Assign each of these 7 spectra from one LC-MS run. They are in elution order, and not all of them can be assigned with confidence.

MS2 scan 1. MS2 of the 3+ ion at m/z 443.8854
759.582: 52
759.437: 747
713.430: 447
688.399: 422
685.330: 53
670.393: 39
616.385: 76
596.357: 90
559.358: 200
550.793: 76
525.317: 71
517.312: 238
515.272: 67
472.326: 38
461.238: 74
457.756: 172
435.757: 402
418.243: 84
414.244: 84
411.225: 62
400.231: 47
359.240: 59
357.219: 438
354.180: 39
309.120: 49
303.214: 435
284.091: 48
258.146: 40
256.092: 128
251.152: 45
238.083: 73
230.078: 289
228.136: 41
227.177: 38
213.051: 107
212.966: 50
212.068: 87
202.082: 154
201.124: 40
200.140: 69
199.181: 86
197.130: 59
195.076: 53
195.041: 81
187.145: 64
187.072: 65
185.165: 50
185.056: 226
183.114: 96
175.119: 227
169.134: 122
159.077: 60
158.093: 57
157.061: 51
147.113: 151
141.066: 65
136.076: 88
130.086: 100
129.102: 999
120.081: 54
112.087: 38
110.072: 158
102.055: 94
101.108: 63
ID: DNADSNPVVDKR, probability 99%
PTMs: none
Formula: C53H88N18O22
Bond coverage: 10 of 11
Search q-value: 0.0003
Peptide ends: one end was not made by the enzyme
Fragment matches: 175.119 (y1) | 303.214 (y2) | 418.243 (y3) | 517.312 (y4) | 616.385 (y5) | 713.430 (y6) | 357.219 (y6++) | 414.244 (y7++) | 457.756 (y8++) | 515.272 (y9++) | 550.793 (y10++) | 230.078 (b2) | 158.093 (y1-NH3) | 400.231 (y3-H2O) | 212.068 (b2-H2O) | 213.051 (b2-NH3) | 284.091 (b3-NH3) | 202.082 (a2) | 411.225 (int(PVVD)) | 101.108 (imm(K)) | 112.087 (imm(R-NH3))

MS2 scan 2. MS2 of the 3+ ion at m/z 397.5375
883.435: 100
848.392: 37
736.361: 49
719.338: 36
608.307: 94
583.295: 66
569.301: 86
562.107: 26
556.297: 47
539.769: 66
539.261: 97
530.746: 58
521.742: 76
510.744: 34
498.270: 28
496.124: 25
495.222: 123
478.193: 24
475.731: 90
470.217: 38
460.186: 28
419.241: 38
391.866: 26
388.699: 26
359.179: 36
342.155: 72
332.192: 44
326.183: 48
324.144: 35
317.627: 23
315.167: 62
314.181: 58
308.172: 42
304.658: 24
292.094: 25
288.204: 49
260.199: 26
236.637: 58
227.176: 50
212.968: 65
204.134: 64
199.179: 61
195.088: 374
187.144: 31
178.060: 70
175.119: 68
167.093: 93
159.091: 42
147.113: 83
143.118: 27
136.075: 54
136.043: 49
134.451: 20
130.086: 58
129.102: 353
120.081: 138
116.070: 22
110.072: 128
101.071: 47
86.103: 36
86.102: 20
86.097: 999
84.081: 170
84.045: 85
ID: IGHFQLM[Dioxidation]QGK, probability 90%
PTMs: dioxidation on M7
Formula: C52H83N15O15S
Bond coverage: 8 of 9
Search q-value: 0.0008
Fragment matches: 147.113 (y1) | 204.134 (y2) | 332.192 (y3) | 495.222 (y4) | 608.307 (y5) | 304.658 (y5++) | 736.361 (y6) | 883.435 (y7) | 539.261 (y9++) | 308.172 (b3) | 583.295 (b5) | 129.102 (y1-H2O) | 130.086 (y1-NH3) | 314.181 (y3-H2O) | 315.167 (y3-NH3) | 478.193 (y4-NH3) | 719.338 (y6-NH3) | 530.746 (y9-NH3++) | 143.118 (a2) | 391.866 (parent-NH3+++) | 167.093 (int(GH-CO)) | 195.088 (int(GH)) | 292.094 (int(M[Dioxidation]Q)) | 342.155 (int(GHF)) | 470.217 (int(GHFQ)) | 84.045 (imm(Q-NH3)) | 84.081 (imm(K-NH3)) | 86.097 (imm(L/I)) | 101.071 (imm(Q)) | 110.072 (imm(H)) | 120.081 (imm(F))

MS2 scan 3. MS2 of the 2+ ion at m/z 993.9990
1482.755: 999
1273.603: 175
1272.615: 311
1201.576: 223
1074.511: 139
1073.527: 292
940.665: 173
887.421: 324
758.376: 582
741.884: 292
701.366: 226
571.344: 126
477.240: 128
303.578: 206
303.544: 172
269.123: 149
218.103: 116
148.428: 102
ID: AFQGTPLAQSVEGPSENVR, probability 90%
PTMs: none
Formula: C85H135N25O30
Bond coverage: 7 of 18
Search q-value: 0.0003
Peptide ends: one end was not made by the enzyme
Fragment matches: 701.366 (y6) | 758.376 (y7) | 887.421 (y8) | 1073.527 (y10) | 1201.576 (y11) | 1272.615 (y12) | 1482.755 (y14) | 741.884 (y14++)

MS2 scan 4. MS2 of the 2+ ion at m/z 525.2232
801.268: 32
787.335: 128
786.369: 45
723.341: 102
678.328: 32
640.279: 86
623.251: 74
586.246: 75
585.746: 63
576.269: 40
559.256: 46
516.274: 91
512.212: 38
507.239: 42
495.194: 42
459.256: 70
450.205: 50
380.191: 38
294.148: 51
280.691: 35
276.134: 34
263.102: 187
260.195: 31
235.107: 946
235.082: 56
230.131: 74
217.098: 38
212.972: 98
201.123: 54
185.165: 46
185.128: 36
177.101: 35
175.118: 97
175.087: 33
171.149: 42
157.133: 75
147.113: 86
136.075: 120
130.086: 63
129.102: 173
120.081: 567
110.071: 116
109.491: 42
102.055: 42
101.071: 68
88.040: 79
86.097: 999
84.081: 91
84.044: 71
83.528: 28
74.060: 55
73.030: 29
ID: DFFQW[Dioxidation]M[Oxidation]K, probability 90%
PTMs: dioxidation on W5 and oxidation on M6
Formula: C49H64N10O14S
Bond coverage: 5 of 6
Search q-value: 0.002
Fragment matches: 147.113 (y1) | 294.148 (y2) | 512.212 (y3) | 640.279 (y4) | 787.335 (y5) | 263.102 (b2) | 129.102 (y1-H2O) | 130.086 (y1-NH3) | 495.194 (y3-NH3) | 623.251 (y4-NH3) | 723.341 (y5-CH4SO) | 88.040 (a1) | 235.107 (a2) | 276.134 (int(FQ)) | 84.044 (imm(Q-NH3)) | 84.081 (imm(K-NH3)) | 101.071 (imm(Q)) | 120.081 (imm(F))

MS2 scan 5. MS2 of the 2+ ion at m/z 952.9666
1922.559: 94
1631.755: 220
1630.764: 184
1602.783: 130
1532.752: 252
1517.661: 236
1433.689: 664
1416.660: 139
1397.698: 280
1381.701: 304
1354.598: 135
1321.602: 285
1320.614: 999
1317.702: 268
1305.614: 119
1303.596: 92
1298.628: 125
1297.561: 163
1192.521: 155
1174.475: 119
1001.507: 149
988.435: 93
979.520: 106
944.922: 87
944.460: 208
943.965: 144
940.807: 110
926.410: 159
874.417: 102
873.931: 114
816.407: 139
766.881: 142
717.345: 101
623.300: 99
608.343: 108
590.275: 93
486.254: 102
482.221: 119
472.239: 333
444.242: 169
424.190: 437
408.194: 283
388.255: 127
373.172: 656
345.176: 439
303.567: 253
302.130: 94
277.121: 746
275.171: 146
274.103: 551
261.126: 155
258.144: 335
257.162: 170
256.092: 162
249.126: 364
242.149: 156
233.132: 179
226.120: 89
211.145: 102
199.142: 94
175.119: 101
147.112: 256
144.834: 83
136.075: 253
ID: ASDVVLGFDELEGYLQK, carrying a sodium ion in place of a proton (+21.982 Da) at an undetermined site, probability 90%
Fragment matches: 147.112 (y1) | 275.171 (y2) | 388.255 (y3) | 608.343 (y5) | 979.520 (y8) | 1320.614 (y11) | 1433.689 (y12) | 717.345 (y12++) | 1532.752 (y13) | 766.881 (y13++) | 816.407 (y14++) | 873.931 (y15++) | 274.103 (b3) | 373.172 (b4) | 472.239 (b5) | 926.410 (b9) | 1354.598 (b13) | 1517.661 (b14) | 1630.764 (b15) | 257.162 (y2-H2O) | 258.144 (y2-NH3) | 623.300 (y10-H2O++) | 1303.596 (y11-NH3) | 1416.660 (y12-NH3) | 256.092 (b3-H2O) | 345.176 (a4) | 444.242 (a5) | 943.965 (parent-H2O++) | 944.460 (parent-NH3++) | 199.142 (int(VV)) | 242.149 (int(LQ)) | 136.075 (imm(Y)) | 1631.755 (b15 isotope)

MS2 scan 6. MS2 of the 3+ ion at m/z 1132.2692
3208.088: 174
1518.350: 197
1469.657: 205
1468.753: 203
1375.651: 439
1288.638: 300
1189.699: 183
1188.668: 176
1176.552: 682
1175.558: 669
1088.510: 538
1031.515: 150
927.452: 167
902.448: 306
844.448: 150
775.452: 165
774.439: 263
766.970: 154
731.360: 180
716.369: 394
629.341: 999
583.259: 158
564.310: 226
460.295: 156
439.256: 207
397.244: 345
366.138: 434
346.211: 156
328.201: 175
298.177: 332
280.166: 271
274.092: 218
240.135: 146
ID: ITTVPLPAAPNIPIIDYEVSISGEWSPWQAK with an M+2 precursor, probability 70%; alternatively ITTVPLPAAPN[Deamidated]IPIIDYEVSISGEWSPWQAK with an M+1 precursor, probability 20%
Deamidation and a 13C precursor both add about 1 Da.
Fragment matches, taking the likeliest candidate: 346.211 (y3) | 629.341 (y5) | 716.369 (y6) | 902.448 (y7) | 1031.515 (y8) | 1088.510 (y9) | 1175.558 (y10) | 1288.638 (y11) | 1375.651 (y12) | 298.177 (b3-H2O) | 397.244 (b4-H2O) | 240.135 (int(PAA)) | 439.256 (int(PIID)) | 564.310 (int(PAAPNI)) | 731.360 (int(PIIDYE)) | 1176.552 (y10 isotope)

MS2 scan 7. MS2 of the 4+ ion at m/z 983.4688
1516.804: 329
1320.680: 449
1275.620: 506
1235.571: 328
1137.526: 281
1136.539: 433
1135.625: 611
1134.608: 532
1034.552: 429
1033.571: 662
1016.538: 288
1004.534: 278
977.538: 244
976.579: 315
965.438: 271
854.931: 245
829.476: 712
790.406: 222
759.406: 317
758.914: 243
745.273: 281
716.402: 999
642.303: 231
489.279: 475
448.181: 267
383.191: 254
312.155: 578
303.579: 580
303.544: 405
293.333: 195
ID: ESPLSLYNEELVSM[Oxidation]N[Deamidated]VQGDYEPVDATGFININSLR, probability 25%; alternatively ESPLSLYNEELVSM[Oxidation]NVQ[Deamidated]GDYEPVDATGFININSLR, probability 10%
The fragments leave the site open.
Fragment matches, taking the likeliest candidate: 489.279 (y4) | 716.402 (y6) | 829.476 (y7) | 1033.571 (y9) | 1134.608 (y10) | 1320.680 (y12) | 1516.804 (y14) | 758.914 (y14++) | 1235.571 (y22++) | 790.406 (b7) | 1275.620 (b11) | 1016.538 (y9-NH3) | 312.155 (int(PVD)) | 383.191 (int(PVDA))

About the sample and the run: Organism: Bos taurus. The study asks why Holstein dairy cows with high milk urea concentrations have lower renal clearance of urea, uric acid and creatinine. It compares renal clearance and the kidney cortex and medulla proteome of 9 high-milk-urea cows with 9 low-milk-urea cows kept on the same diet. Conditions of this sample: strain: German Holstein; material: kidney cortex and medulla; medium: total mixed ration, 15% crude protein. Digestion protease: trypsin. The peptides were measured on Q Exactive HF.